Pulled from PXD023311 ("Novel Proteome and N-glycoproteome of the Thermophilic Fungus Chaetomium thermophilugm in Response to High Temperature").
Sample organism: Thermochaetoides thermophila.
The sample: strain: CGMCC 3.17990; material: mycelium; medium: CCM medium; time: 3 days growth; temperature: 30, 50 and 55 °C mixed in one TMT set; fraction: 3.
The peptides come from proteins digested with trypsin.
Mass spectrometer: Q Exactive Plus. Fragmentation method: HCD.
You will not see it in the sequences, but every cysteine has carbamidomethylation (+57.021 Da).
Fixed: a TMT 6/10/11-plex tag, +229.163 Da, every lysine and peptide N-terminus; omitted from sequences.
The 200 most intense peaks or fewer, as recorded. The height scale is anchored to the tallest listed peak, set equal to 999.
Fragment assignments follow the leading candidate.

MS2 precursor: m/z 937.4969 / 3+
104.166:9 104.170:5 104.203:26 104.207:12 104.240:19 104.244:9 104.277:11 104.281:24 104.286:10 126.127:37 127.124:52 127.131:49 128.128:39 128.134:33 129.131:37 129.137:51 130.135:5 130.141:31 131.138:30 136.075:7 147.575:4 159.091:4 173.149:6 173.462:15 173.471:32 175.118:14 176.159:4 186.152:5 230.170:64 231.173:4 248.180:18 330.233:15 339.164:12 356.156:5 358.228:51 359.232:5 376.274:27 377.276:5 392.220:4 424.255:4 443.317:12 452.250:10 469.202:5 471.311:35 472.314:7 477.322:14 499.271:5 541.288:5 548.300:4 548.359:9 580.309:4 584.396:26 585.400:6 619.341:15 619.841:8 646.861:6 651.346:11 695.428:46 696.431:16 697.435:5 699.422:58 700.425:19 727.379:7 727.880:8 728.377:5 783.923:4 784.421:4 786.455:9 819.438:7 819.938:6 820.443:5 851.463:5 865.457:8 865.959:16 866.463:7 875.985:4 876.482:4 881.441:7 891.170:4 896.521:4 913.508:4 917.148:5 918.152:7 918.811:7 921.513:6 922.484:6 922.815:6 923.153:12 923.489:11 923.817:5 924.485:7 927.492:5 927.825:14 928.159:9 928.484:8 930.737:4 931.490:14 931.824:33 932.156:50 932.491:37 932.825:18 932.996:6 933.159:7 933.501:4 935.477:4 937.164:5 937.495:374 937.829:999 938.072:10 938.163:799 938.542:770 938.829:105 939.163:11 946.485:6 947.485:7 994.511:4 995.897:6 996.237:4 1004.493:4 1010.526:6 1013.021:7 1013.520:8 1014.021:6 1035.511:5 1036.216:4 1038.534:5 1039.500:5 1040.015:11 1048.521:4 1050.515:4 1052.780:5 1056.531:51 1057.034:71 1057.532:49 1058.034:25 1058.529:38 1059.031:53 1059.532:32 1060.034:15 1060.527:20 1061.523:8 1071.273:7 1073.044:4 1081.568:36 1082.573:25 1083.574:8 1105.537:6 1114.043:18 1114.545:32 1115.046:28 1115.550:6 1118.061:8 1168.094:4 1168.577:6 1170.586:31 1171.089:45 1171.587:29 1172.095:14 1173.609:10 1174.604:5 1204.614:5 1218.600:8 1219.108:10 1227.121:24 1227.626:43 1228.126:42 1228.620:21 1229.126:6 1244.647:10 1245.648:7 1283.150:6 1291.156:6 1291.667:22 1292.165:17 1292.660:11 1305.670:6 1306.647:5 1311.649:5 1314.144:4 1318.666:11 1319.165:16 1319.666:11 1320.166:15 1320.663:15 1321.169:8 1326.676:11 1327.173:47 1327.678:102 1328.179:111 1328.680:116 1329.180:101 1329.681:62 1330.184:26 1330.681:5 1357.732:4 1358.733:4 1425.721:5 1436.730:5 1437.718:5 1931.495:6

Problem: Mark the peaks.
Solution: 376.274 y1+ +K, 477.322 y2+ +T, 548.359 y3+ +A, 695.428 y4+ +F, 1081.568 y8+, 541.288 y8++, 619.341 y9++ +R, 727.379 y11++ +SE, 783.923 y12++ +I, 819.438 y13++ +A, 875.985 y14++ +I, 1013.021 y16++ +CN, 1056.531 y17++ +S, 1114.043 y18++ +D, 1170.586 y19++ +I, 1227.121 y20++ +I, 358.228 b1+ +Q, 471.311 b2+ +I, 584.396 b3+ +I, 699.422 b4+ +D, 786.455 b5+ +S, 946.485 b6+ +C, 1173.609 b8+ +NI, 1244.647 b9+ +A, 1357.732 b10+ +I, 865.457 b13++ +SER, 1436.730 y11-NH3+, 1004.493 y16-NH3++, 1105.537 y18-NH3++, 1227.626 b9-NH3+, 330.233 a1+, 443.317 a2+, 931.490 p-H2O+++, 931.824 p-NH3+++, 937.495 p+++, 230.170 cleaved tag, 126.127 reporter ion, 127.124 reporter ion, 127.131 reporter ion, 128.128 reporter ion, 128.134 reporter ion, 129.131 reporter ion, 129.137 reporter ion, 130.135 reporter ion, 130.141 reporter ion, 131.138 reporter ion, 231.173 cleaved tag 13C, 359.232 b1+ 13C, 377.276 y1+ 13C, 472.314 b2+ 13C, 585.400 b3+ 13C, 619.841 y9++ 13C, 696.431 y4+ 13C, 697.435 y4+ 13C2, 700.425 b4+ 13C, 727.880 y11++ 13C, 728.377 y11++ 13C2, 784.421 y12++ 13C, 819.938 y13++ 13C, 820.443 y13++ 13C2, 865.959 b13++ 13C, 866.463 b13++ 13C2, 876.482 y14++ 13C, 932.156 p-NH3+++ 13C, 932.491 p-NH3+++ 13C2, 932.825 p-NH3+++ 13C3, 937.829 p+++ 13C, 938.163 p+++ 13C2, 1013.520 y16++ 13C, 1014.021 y16++ 13C2, 1057.034 y17++ 13C, 1057.532 y17++ 13C2, 1058.034 y17++ 13C3, 1082.573 y8+ 13C, 1083.574 y8+ 13C2, 1114.545 y18++ 13C, 1115.046 y18++ 13C2, 1115.550 y18++ 13C3, 1171.089 y19++ 13C, 1171.587 y19++ 13C2, 1172.095 y19++ 13C3, 1174.604 b8+ 13C, 1228.620 b9-NH3+ 13C, 1245.648 b9+ 13C, 1358.733 b10+ 13C

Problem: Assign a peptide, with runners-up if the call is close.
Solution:
#1 QIIDSCNIAISERPSSDFATK (0.99)